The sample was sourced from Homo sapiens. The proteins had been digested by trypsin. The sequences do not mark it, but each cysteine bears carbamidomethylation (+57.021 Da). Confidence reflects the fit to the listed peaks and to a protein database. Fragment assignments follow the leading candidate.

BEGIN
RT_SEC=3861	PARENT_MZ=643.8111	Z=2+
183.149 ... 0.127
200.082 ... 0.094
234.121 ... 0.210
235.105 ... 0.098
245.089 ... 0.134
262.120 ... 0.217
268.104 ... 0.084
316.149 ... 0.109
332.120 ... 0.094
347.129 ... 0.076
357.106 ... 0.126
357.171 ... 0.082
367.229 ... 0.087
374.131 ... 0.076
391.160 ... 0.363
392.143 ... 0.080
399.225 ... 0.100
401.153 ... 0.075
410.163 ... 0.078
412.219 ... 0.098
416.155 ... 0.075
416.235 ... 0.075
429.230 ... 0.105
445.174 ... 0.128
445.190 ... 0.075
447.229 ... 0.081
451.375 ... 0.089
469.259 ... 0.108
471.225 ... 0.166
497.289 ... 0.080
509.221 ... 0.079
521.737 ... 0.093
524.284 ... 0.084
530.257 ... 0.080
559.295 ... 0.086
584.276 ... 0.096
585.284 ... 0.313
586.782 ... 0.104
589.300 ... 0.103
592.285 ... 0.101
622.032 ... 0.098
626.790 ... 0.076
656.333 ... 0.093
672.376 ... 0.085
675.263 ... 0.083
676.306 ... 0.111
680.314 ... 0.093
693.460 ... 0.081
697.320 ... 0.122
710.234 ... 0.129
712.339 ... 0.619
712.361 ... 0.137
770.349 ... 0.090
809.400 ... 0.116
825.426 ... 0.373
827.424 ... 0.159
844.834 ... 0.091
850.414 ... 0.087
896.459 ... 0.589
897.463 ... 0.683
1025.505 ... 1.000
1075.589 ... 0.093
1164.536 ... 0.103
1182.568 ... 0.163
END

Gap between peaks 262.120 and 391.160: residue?
Spacing 129.040 -> glutamate (E), residue mass 129.043.

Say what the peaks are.
y3 at 469.259 | y4 at 584.276 | y5 at 712.339 | y6 at 825.426 | y7 at 896.459 | y8 at 1025.505 | y9²⁺ at 586.782 | b2 at 262.120 | b3 at 391.160 | b2-NH3 at 245.089 | b3-NH3 at 374.131 | b4-NH3 at 445.174 | a2 at 234.121

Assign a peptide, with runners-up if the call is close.
NFEALQDFFR
ID confidence: 99%

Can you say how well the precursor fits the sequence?
The calculated m/z is 643.8118, so the error is -1.2 ppm.

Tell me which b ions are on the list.
b2 and b3.

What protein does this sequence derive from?
Lysosomal protective protein (CTSA, P10619), residues 153 to 162.

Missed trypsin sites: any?
No.